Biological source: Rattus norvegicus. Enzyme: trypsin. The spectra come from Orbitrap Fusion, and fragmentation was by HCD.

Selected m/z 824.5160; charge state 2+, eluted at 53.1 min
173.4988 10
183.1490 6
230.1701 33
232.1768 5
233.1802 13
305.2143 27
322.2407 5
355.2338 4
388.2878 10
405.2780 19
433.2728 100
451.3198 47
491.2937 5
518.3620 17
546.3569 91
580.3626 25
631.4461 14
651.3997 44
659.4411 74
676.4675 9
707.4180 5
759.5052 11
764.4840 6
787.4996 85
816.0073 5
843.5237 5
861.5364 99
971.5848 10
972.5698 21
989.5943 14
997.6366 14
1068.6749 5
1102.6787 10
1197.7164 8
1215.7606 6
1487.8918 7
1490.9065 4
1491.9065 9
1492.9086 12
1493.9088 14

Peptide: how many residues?
It has 9 residues.

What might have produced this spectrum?
[TMTpro]-QLIQPIAEK[TMTpro] (confidence 0.99)

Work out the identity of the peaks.
whole tag: 305.21
int LIQ: 355.23
a1+: 405.28
b1+: 433.27
y1+: 451.32
a2+: 518.36
b2+: 546.36
y2+: 580.36
a3+: 631.45
y3+: 651.40
b3+: 659.44
a4+: 759.51
y4+: 764.48
b4+: 787.50
precursor-NH3++: 816.01
y5-H2O+: 843.52
y5+: 861.54
y6-H2O+: 971.58
y6-NH3+: 972.57
y6+: 989.59
b6+: 997.64
b7+: 1068.67
y7+: 1102.68
b8+: 1197.72
y8+: 1215.76

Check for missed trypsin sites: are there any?
No site was missed.

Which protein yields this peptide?
Nucleoredoxin (Nxn, A0A8I6A4C2), residues 346 to 354.